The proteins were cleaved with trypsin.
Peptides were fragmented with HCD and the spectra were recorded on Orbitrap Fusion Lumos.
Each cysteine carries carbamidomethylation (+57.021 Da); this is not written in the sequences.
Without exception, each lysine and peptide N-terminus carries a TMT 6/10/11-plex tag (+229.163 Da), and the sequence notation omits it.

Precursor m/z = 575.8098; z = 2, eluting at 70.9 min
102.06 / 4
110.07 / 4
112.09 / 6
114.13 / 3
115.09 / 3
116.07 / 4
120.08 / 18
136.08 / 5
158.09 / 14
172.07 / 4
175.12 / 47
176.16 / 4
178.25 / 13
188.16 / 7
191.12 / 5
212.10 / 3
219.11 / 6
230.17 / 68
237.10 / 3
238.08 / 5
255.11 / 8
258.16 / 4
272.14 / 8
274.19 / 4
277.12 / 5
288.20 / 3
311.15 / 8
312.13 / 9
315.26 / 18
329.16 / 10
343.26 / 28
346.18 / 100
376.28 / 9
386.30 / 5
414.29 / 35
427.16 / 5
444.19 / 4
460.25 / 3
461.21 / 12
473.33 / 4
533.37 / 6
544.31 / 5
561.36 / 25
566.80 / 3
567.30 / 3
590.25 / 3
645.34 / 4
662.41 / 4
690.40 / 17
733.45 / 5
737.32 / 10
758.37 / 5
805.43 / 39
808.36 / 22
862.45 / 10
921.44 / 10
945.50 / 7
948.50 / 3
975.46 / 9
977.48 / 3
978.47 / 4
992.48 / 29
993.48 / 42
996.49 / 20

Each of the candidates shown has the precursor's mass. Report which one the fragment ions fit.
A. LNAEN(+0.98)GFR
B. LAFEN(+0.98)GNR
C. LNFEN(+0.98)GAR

Option B. Match counts for b and y ions: 3 for A, 12 for B and 3 for C.

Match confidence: 99%
Fragment ions: immonium E 102.06 | immonium R-NH3 112.09 | immonium F 120.08 | y1-NH3 158.09 | int(GN) 172.07 | y1 175.12 | int(AF-CO) 191.12 | int(AF) 219.11 | cleaved tag 230.17 | y2-NH3 272.14 | int(FE) 277.12 | a1 315.26 | y3-NH3 329.16 | b1 343.26 | y3 346.18 | a2 386.30 | b2 414.29 | y4-NH3 444.19 | y4 461.21 | a3 533.37 | b3 561.36 | parent-H2O(2+) 566.80 | parent-NH3(2+) 567.30 | y5 590.25 | a4 662.41 | b4 690.40 | y6 737.32 | b5 805.43 | y7 808.36 | b6 862.45